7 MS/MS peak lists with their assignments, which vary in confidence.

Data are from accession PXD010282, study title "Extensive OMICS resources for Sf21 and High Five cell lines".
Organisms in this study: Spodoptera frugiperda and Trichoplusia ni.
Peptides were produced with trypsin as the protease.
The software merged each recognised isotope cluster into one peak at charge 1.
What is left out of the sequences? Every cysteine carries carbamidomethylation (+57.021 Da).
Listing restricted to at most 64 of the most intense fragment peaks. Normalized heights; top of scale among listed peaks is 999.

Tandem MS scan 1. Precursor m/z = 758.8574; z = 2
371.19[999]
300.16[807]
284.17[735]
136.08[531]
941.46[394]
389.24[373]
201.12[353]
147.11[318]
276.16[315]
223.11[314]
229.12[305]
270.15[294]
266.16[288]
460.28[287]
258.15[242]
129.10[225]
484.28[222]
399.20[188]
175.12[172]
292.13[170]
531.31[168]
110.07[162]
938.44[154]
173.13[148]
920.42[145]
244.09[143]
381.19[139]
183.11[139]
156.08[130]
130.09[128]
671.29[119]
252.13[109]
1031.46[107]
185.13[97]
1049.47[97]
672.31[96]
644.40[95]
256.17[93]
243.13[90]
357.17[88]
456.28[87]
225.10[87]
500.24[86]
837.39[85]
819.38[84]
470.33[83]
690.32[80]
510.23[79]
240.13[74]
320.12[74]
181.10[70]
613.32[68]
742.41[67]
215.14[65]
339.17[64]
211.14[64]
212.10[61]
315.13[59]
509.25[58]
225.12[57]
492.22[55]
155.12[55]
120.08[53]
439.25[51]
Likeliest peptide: LSSYQTFYQN[Deamidated]HK
Probability correct: 0.99
Modified residues: deamidation on N10 | Elemental formula: C69H97N17O22 | Backbone bonds with an ion: 7 of 11 | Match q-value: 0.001
Peak identities:
110.07  immonium H
120.08  immonium F
129.10  y1-H2O
130.09  y1-NH3
136.08  immonium Y
147.11  y1
173.13  a2
183.11  b2-H2O
201.12  b2
266.16  y2-H2O
270.15  b3-H2O
284.17  y2
381.19  y3-H2O
399.20  y3
509.25  y4-H2O
510.23  y4-NH3
690.32  y5
837.39  y6
920.42  y7-H2O
938.44  y7
1049.47  y8-NH3

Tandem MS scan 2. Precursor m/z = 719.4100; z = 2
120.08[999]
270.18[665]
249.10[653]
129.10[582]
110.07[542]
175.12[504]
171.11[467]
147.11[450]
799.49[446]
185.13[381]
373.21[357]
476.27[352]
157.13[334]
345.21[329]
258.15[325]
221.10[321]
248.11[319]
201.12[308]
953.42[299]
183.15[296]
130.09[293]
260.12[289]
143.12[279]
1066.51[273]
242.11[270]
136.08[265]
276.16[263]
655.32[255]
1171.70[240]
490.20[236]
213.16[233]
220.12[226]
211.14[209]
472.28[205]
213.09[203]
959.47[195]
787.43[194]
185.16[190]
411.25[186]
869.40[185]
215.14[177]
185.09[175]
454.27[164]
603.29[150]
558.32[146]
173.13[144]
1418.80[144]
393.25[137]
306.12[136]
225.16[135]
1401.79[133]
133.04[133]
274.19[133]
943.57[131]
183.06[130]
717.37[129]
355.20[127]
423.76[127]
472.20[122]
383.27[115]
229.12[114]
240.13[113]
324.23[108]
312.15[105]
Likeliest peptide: QHGTTLPLISIEK selected as M+1
Probability correct: 0.90
Modified residues: none | Elemental formula: C64H109N17O20 | Backbone bonds with an ion: 5 of 12 | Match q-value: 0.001
Peak identities:
110.07  immonium H
129.10  y1-H2O
130.09  y1-NH3
147.11  y1
242.11  GTT-H2O internal
248.11  b2-H2O
249.10  b2-NH3
258.15  y2-H2O
260.12  GTT internal
276.16  y2
306.12  b3-NH3
324.23  LPL internal
373.21  GTTL internal
476.27  y4
717.37  b7-H2O
799.49  y7
1171.70  y11

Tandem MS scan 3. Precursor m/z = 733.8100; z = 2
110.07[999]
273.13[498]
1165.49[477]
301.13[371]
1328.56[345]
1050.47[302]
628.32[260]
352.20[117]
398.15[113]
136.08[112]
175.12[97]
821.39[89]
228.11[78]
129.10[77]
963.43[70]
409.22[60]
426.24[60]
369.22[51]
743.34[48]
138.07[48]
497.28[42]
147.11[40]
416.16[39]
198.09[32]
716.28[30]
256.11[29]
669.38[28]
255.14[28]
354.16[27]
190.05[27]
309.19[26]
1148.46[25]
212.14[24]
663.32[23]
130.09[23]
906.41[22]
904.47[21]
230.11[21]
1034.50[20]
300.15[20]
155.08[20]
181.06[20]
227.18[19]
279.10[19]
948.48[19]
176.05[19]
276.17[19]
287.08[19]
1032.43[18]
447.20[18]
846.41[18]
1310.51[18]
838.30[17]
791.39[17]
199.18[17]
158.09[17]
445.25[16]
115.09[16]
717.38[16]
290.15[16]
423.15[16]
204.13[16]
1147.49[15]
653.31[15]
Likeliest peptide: HYDSGYDMAGPPR selected as M+1
Probability correct: 0.99
Modified residues: none | Elemental formula: C63H88N18O21S | Backbone bonds with an ion: 11 of 12 | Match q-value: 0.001
Peak identities:
110.07  immonium H
136.08  immonium Y
155.08  GP internal
158.09  y1-NH3
175.12  y1
255.14  y2-NH3
273.13  a2
279.10  YD internal
301.13  b2
352.20  y3-NH3
369.22  y3
398.15  b3-H2O
409.22  y4-NH3
416.16  b3
426.24  y4
497.28  y5
628.32  y6
743.34  y7
838.30  b7
906.41  y8
963.43  y9
1050.47  y10
1147.49  y11-H2O
1148.46  y11-NH3
1165.49  y11
1328.56  y12

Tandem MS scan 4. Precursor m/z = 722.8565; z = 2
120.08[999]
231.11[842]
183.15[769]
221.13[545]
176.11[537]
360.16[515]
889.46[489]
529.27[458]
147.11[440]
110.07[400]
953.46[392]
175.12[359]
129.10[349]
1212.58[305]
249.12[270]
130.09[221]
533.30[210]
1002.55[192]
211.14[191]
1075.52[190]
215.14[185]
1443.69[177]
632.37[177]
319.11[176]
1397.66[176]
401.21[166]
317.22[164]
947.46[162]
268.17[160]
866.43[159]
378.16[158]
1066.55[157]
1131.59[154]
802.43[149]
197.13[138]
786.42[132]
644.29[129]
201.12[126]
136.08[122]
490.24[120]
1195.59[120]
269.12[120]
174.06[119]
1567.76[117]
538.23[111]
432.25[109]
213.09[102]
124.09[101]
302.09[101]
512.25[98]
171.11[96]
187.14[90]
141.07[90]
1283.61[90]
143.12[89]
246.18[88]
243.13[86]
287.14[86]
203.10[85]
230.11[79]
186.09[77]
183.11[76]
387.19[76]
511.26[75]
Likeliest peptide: FTELSSM[Oxidation]VTDAVK selected as M+1
Probability correct: 0.99
Modified residues: oxidation on M7 | Elemental formula: C62H102N14O23S | Backbone bonds with an ion: 10 of 12 | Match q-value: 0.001
Peak identities:
120.08  immonium F
129.10  y1-H2O
130.09  y1-NH3
147.11  y1
221.13  a2
231.11  b2-H2O
246.18  y2
249.12  b2
317.22  y3
360.16  b3-H2O
378.16  b3
387.19  VTDA internal
432.25  y4
533.30  y5
632.37  y6
802.43  y8-CH4SO
866.43  y8
889.46  y9-CH4SO
953.46  y9
1002.55  y10-CH4SO
1066.55  y10
1131.59  y11-CH4SO
1195.59  y11

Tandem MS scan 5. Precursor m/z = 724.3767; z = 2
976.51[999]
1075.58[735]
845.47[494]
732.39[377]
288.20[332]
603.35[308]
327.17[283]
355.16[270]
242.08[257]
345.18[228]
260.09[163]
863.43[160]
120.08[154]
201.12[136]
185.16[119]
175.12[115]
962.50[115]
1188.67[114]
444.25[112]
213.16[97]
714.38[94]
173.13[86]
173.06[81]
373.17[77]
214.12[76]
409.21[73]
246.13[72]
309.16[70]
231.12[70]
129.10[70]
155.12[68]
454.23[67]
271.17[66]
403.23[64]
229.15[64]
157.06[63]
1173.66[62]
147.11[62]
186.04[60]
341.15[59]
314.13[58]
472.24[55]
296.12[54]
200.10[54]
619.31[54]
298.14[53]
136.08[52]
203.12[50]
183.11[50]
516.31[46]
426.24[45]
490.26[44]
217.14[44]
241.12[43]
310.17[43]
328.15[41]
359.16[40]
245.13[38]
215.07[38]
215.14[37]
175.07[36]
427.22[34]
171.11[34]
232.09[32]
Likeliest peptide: GN[Deamidated]SIVMLESLDRI
Probability correct: 0.98
Modified residues: deamidation on N2 | Elemental formula: C61H106N16O22S | Backbone bonds with an ion: 10 of 12 | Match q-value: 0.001
Peak identities:
173.06  b2
173.13  SI-CO internal
183.11  SI-H2O internal
185.16  IV-CO internal
201.12  SI internal
203.12  VM-CO internal
213.16  IV internal
217.14  ML-CO internal
231.12  VM internal
232.09  a3
242.08  b3-H2O
245.13  ML internal
260.09  b3
288.20  y2
345.18  a4
355.16  b4-H2O
373.17  b4
403.23  y3
444.25  a5
454.23  b5-H2O
472.24  b5
516.31  y4
603.35  y5
714.38  y6-H2O
732.39  y6
845.47  y7
976.51  y8
1075.58  y9
1188.67  y10

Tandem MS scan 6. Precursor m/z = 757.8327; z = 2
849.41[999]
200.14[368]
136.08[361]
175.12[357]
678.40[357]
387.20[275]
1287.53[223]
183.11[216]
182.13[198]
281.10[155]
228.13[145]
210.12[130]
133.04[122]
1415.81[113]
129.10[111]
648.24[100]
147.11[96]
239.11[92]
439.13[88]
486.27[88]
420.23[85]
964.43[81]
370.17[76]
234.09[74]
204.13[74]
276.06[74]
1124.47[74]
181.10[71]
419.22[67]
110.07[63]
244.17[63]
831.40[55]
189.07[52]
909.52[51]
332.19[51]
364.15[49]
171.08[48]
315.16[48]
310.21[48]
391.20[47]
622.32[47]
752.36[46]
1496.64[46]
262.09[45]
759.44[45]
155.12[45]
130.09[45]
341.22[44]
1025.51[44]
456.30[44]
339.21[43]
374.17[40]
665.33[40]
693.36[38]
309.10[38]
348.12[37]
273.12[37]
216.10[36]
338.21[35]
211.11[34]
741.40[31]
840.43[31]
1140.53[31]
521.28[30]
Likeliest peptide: no reliable match

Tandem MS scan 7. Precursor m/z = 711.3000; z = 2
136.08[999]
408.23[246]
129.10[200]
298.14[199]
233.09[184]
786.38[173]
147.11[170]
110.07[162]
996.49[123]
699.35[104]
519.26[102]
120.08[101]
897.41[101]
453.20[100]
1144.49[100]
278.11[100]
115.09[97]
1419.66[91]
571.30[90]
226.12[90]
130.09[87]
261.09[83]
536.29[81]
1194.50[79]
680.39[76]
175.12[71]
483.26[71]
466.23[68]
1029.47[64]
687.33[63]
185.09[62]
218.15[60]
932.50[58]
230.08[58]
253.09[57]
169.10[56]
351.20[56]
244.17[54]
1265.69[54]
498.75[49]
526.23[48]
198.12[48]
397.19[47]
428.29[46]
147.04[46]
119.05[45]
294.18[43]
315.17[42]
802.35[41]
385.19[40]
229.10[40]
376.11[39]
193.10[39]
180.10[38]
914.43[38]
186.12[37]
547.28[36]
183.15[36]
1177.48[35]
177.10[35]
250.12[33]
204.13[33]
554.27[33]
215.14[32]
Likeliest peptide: YNDN[Deamidated]QSYQGGFK
Probability correct: 0.99
Modified residues: deamidation on N4 | Elemental formula: C62H84N16O23 | Backbone bonds with an ion: 10 of 11 | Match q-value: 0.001
Peak identities:
120.08  immonium F
129.10  y1-H2O
130.09  y1-NH3
136.08  immonium Y
147.11  y1
230.08  ND internal
250.12  a2
261.09  b2-NH3
278.11  b2
294.18  y2
351.20  y3
376.11  b3-NH3
408.23  y4
519.26  y5-NH3
536.29  y5
699.35  y6
786.38  y7
897.41  y8-NH3
914.43  y8
1029.47  y9
1144.49  y10